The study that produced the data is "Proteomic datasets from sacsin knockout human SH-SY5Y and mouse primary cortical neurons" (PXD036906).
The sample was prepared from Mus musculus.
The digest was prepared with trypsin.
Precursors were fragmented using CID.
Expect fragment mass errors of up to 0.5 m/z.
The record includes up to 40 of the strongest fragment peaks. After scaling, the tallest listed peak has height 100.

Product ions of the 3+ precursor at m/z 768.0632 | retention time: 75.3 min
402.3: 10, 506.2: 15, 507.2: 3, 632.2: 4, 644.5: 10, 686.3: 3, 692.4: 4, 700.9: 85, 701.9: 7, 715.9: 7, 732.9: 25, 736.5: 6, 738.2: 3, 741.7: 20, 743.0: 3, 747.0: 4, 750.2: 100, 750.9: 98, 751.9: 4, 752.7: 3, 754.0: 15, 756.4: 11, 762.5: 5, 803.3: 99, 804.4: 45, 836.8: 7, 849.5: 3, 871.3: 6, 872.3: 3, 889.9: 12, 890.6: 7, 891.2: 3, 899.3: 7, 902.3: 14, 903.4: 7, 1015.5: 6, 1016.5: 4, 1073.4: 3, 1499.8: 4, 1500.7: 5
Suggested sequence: [TMT6plex]-ASANLGQGSGSQLVPTVC[Carbamidomethyl]NGR (confidence 0.90)
Modifications: a TMT 6/10/11-plex tag on the N-terminus and carbamidomethylation on C18
Elemental formula: C91[13C]4H161N30[15N]O33S
Precursor error: -0.9 ppm
Share of listed intensity explained: 64%
Bonds covered: 6 of 20
Organism: Mus musculus
Fragment annotation: 402.3 [y7^2+], 506.2 [y4], 507.2 [y4 isotope], 644.5 [y12^2+ or b12^2+], 686.3 [b5], 700.9 [b13^2+], 741.7 [b14-H2O^2+ or b14-NH3^2+], 750.2 [b14^2+], 803.3 [y7], 804.4 [y7 isotope], 849.5 [b16^2+], 871.3 [b7], 872.3 [b7 isotope], 889.9 [b17-H2O^2+], 902.3 [y8], 903.4 [y8 isotope], 1499.8 [b14]